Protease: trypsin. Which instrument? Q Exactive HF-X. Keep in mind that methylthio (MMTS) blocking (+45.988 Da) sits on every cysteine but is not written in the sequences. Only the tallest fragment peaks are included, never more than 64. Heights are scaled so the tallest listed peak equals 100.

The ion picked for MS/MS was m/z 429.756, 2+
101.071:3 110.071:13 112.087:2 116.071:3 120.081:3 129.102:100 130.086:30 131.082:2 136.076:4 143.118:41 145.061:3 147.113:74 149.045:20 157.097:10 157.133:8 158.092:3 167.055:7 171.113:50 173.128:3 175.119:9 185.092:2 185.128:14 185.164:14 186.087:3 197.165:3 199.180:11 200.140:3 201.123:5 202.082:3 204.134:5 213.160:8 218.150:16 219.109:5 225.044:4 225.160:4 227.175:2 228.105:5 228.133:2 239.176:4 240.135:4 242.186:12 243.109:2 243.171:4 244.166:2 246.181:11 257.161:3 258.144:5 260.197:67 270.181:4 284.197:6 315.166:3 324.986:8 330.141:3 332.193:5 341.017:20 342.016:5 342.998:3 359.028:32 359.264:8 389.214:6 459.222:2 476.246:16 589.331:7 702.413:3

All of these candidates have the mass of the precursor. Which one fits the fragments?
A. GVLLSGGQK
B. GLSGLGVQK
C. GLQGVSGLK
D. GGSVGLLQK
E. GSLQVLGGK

A, that is, GVLLSGGQK.

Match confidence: 99%
Assignments:
101.071 → imm(Q)
129.102 → a2
130.086 → y1-NH3
147.113 → y1
157.097 → b2
202.082 → int(SGG)
242.186 → a3
243.109 → int(GGQ)
257.161 → y2-H2O
258.144 → y2-NH3
270.181 → b3
315.166 → y3-NH3
330.141 → int(SGGQ)
332.193 → y3
389.214 → y4
459.222 → y5-NH3
476.246 → y5
589.331 → y6
702.413 → y7